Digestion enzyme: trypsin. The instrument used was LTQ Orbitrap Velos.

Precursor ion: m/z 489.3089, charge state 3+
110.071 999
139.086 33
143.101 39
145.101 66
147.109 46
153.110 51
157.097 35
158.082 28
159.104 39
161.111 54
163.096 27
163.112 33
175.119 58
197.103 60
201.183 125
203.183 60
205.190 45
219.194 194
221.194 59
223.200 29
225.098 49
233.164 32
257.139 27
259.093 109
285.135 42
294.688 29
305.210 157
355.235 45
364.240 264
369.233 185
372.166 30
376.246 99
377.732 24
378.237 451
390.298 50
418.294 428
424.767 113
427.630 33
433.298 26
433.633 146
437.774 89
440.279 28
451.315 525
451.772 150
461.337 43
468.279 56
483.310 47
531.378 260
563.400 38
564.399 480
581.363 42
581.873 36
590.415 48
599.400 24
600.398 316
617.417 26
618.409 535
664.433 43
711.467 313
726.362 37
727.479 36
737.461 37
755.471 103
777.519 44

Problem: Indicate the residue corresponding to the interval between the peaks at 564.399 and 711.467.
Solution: The two peaks differ by 147.068; this matches phenylalanine (F), residue mass 147.068.

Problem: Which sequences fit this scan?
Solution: [+304.2054]-ILSHFLK[+304.2054] (prob. 0.90)

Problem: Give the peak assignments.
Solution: 451.315 -> y1, 564.399 -> y2, 711.467 -> y3, 424.767 -> y4(2+), 468.279 -> y5(2+), 418.294 -> b1, 531.378 -> b2, 618.409 -> b3, 755.471 -> b4, 378.237 -> b4(2+), 451.772 -> b5(2+), 600.398 -> b3-H2O, 737.461 -> b4-H2O, 369.233 -> b4-H2O(2+), 390.298 -> a1, 590.415 -> a3, 483.310 -> prec-H2O(3+), 197.103 -> int. SH-CO, 225.098 -> int. SH, 257.139 -> int. HF-CO, 285.135 -> int. HF, 372.166 -> int. SHF, 110.071 -> imm. H, 305.210 -> whole tag

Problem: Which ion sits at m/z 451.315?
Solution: m/z: 451.315 | Ion: y1 | Description: the last residue (K), charge 1+

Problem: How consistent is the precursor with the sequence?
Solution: Calculation gives m/z 489.3165, hence an error of -15.6 ppm.

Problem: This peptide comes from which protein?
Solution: Uncharacterized protein (PTTT1_LOCUS1951, A0A8J9X0S8), residues 127 to 133.

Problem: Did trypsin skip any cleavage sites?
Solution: No missed cleavages.